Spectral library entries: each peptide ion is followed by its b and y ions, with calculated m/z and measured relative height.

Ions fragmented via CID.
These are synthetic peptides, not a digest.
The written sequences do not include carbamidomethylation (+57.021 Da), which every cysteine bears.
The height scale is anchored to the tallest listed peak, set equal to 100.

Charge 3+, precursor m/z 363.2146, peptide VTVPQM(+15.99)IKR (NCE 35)
(152.1106,1) (y2 2+)
(175.1190,1) (y1)
(201.1234,20) (b2)
(282.1703,20) (y4 2+)
(300.1918,1) (b3)
(303.2139,1) (y2)
(346.1996,1) (y5 2+)
(394.7260,73) (y6 2+)
(397.2445,1) (b4)
(416.2980,1) (y3)
(444.2602,100) (y7 2+)
(457.2624,2) (b8 2+)
(494.7841,36) (y8 2+)
(525.3031,1) (b5)
(563.3334,1) (y4)
(691.3920,1) (y5)
(788.4447,1) (y6)

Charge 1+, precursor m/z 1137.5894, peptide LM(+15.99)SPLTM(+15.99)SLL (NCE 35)
(332.2180,1) (y3)
(348.1588,1) (b3)
(445.2115,2) (b4)
(479.2534,1) (y4)
(558.2956,9) (b5)
(580.3011,12) (y5)
(659.3433,15) (b6)
(693.3851,5) (y6)
(790.4379,80) (y7)
(806.3787,26) (b7)
(877.4699,71) (y8)
(893.4107,18) (b8)
(1006.4948,100) (b9)
(1024.5054,4) (y9)

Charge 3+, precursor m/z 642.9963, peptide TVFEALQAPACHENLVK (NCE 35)
(201.1234,3) (b2)
(237.1577,1) (y4 2+)
(348.1918,1) (b3)
(359.2653,1) (y3)
(370.2085,1) (y6 2+)
(450.2238,1) (y7 2+)
(473.3082,1) (y4)
(477.2344,1) (b4)
(485.7424,1) (y8 2+)
(534.2687,5) (y9 2+)
(548.2715,1) (b5)
(569.7873,7) (y10 2+)
(602.3508,1) (y5)
(633.8166,6) (y11 2+)
(661.3555,1) (b6)
(663.3190,1) (b12 2+)
(690.3586,9) (y12 2+)
(725.8772,11) (y13 2+)
(739.4097,1) (y6)
(784.8618,1) (b14 2+)
(789.4141,1) (b7)
(790.3985,9) (y14 2+)
(841.4037,1) (b15 2+)
(860.4512,2) (b8)
(863.9327,100) (y15 2+)
(890.9380,1) (b16 2+)
(899.4404,1) (y7)
(913.4669,1) (y16 2+)
(957.5040,1) (b9)
(1028.5411,1) (b10)
(1067.5303,1) (y9)
(1138.5674,1) (y10)
(1188.5718,1) (b11)
(1266.6260,1) (y11)
(1450.7471,1) (y13)

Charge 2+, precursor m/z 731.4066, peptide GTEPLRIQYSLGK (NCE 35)
(204.1343,1) (y2)
(288.1190,1) (b3)
(317.2183,13) (y3)
(348.1898,1) (y6 2+)
(384.2242,1) (b7 2+)
(385.1718,1) (b4)
(404.2504,17) (y4)
(448.2534,1) (b8 2+)
(482.7823,2) (y8 2+)
(498.2558,1) (b5)
(529.7851,2) (b9 2+)
(539.3244,1) (y9 2+)
(567.3137,23) (y5)
(573.3011,4) (b10 2+)
(587.8508,100) (y10 2+)
(629.8431,2) (b11 2+)
(652.3721,14) (y11 2+)
(654.3569,13) (b6)
(658.3539,3) (b12 2+)
(695.3723,11) (y6)
(702.8959,3) (y12 2+)
(767.4410,10) (b7)
(808.4564,9) (y7)
(895.4996,32) (b8)
(964.5574,7) (y8)
(1058.5629,29) (b9)
(1077.6415,3) (y9)
(1145.5950,25) (b10)
(1174.6942,15) (y10)
(1258.6790,54) (b11)
(1303.7368,1) (y11)
(1315.7004,26) (b12)

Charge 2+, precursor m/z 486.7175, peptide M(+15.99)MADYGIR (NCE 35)
(175.1190,6) (y1)
(279.0832,26) (b2)
(288.2030,4) (y2)
(312.1610,1) (y5 2+)
(345.2245,18) (y3)
(347.6796,1) (y6 2+)
(350.1203,22) (b3)
(413.1998,1) (y7 2+)
(465.1472,18) (b4)
(508.2878,31) (y4)
(623.3148,53) (y5)
(628.2106,6) (b5)
(685.2320,2) (b6)
(694.3519,100) (y6)
(798.3161,4) (b7)
(825.3923,9) (y7)

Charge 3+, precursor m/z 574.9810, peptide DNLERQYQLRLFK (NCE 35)
(204.1363,1) (y3 2+)
(230.0771,11) (b2)
(282.1868,1) (y4 2+)
(294.1812,2) (y2)
(314.6561,1) (b5 2+)
(338.7289,2) (y5 2+)
(343.1612,2) (b3)
(378.6854,1) (b6 2+)
(402.7581,1) (y6 2+)
(407.2653,2) (y3)
(460.2170,2) (b7 2+)
(472.2038,1) (b4)
(484.2898,6) (y7 2+)
(524.2463,1) (b8 2+)
(548.3191,8) (y8 2+)
(563.3664,22) (y4)
(580.7884,1) (b9 2+)
(626.3697,13) (y9 2+)
(628.3049,3) (b5)
(658.8389,11) (b10 2+)
(676.4504,15) (y5)
(690.8909,46) (y10 2+)
(715.3810,17) (b11 2+)
(747.4330,58) (y11 2+)
(756.3635,7) (b6)
(788.9152,100) (b12 2+)
(804.4545,11) (y12 2+)
(804.5090,11) (y6)
(919.4268,4) (b7)
(967.5724,3) (y7)
(1047.4854,1) (b8)
(1095.6310,1) (y8)
(1160.5695,1) (b9)